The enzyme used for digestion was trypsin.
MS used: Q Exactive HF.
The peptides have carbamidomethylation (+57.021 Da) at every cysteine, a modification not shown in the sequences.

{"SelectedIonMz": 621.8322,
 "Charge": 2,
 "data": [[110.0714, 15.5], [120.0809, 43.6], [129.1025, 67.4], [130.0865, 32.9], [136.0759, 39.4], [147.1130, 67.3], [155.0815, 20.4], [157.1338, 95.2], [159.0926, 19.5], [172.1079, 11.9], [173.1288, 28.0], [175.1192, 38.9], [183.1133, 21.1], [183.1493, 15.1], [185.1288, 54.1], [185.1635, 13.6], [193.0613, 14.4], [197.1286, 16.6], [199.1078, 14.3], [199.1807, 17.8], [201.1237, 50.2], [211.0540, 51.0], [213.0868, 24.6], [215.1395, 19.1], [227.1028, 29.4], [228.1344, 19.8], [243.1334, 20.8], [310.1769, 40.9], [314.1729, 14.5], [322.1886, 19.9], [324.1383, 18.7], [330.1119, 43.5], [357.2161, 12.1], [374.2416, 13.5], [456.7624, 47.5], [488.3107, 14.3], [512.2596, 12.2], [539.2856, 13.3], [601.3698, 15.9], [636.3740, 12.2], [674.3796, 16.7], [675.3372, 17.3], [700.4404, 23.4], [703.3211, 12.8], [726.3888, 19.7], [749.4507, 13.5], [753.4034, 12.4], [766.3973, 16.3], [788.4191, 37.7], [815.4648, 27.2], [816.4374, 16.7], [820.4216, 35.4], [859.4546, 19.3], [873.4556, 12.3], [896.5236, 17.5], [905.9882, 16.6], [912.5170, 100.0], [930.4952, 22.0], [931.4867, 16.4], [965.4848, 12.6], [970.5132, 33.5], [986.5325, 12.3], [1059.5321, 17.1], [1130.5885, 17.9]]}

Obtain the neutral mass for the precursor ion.
(m/z − 1.00728) × 2 = 1241.650 Da.

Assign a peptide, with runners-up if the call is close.
QAM[Oxidation]FLNLVYK
Estimated probability: 99%

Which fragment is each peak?
y1-H2O 129.1025, y1 147.1130, imm F 120.0809, b3-NH3 330.1119, y2 310.1769, imm Y 136.0759, y1-NH3 130.0865, y7 896.5236, y6 749.4507, b6-H2O 703.3211, y5 636.3740, a2 172.1079

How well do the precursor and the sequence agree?
The expected m/z is 621.8312, making the error +1.6 ppm.

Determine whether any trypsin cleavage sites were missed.
No.

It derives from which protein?
CCAAT/enhancer-binding protein zeta (CEBPZ, Q03701), residues 563 to 572.